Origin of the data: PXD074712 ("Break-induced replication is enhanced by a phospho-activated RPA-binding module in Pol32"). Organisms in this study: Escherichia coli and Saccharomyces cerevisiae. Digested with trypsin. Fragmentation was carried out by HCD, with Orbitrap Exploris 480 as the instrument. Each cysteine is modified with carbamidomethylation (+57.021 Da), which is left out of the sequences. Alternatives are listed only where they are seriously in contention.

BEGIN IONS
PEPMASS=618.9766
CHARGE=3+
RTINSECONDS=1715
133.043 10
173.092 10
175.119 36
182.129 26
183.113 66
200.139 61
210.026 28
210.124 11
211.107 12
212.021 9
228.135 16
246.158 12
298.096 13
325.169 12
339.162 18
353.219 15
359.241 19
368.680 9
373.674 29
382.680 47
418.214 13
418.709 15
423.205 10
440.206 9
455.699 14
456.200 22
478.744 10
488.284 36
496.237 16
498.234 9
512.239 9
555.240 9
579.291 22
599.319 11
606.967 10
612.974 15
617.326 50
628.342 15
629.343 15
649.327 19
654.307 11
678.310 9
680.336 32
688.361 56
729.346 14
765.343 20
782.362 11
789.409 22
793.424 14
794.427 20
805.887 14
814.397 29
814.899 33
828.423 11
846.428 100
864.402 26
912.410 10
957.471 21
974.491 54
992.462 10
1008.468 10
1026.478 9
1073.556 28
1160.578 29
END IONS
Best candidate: QVGLCHSVQGTAEELAR
Probability: 0.99
Matched intensity: 66% | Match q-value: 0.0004 | Protein: Alpha-galactosidase (melA, P06720) | Location: 169-185 | Residues whose order the peaks leave open: Q1-V2, G3-L4
Annotation: [(175.119, "y(1)"), (246.158, "y(2)"), (359.241, "y(3)"), (488.284, "y(4)"), (617.326, "y(5)"), (688.361, "y(6)"), (789.409, "y(7)"), (846.428, "y(8)"), (974.491, "y(9)"), (1073.556, "y(10)"), (1160.578, "y(11)"), (649.327, "y(12)(2+)"), (729.346, "y(13)(2+)"), (814.397, "y(15)(2+)"), (228.135, "b(2)"), (782.362, "b(7)"), (599.319, "y(5)-H2O"), (828.423, "y(8)-H2O"), (957.471, "y(9)-NH3"), (478.744, "y(9)-H2O(2+)"), (805.887, "y(15)-NH3(2+)"), (210.124, "b(2)-H2O"), (211.107, "b(2)-NH3"), (678.310, "b(6)-NH3"), (339.162, "b(6)-H2O(2+)"), (765.343, "b(7)-NH3"), (382.680, "b(7)-H2O(2+)"), (864.402, "b(8)-NH3"), (992.462, "b(9)-NH3"), (496.237, "b(9)-H2O(2+)"), (200.139, "a(2)"), (612.974, "precursor-H2O(3+)"), (173.092, "internal TA"), (298.096, "internal CH"), (133.043, "imm C(cam)"), (814.899, "y(15)(2+) isotope")]